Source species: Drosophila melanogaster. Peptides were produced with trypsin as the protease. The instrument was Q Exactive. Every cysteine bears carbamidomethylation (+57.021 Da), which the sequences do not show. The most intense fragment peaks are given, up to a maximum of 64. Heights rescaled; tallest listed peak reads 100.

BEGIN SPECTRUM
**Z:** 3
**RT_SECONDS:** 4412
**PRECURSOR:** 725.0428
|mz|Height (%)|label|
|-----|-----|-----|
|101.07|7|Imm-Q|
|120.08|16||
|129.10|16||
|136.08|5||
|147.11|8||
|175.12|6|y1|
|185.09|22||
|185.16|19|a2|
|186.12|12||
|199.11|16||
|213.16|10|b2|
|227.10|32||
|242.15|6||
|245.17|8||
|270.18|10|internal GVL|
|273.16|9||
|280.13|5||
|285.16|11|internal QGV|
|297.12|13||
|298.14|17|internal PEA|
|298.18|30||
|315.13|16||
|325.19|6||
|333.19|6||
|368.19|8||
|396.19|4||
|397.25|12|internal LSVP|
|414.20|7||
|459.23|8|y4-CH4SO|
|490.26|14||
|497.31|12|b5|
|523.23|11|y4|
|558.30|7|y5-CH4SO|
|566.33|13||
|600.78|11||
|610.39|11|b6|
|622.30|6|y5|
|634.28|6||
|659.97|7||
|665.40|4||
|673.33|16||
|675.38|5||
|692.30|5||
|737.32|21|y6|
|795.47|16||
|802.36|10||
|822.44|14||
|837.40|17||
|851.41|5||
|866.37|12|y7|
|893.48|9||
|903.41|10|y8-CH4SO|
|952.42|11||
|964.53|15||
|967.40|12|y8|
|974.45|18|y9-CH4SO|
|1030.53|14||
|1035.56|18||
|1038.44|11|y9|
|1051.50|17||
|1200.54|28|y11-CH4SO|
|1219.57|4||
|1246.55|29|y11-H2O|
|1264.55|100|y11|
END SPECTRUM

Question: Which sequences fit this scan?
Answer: VIQGVLLSVPEATEDVNSM[+15.9949]R (confident)
Further peaks fit a co-eluting peptide: EANVAAAFGKPINF, charge 2, m/z 724.88; its peaks: y2 280.13, b3 315.13, b4 414.20, y4 490.26, y6 675.38, y7 822.44, y8 893.48, y10 1035.56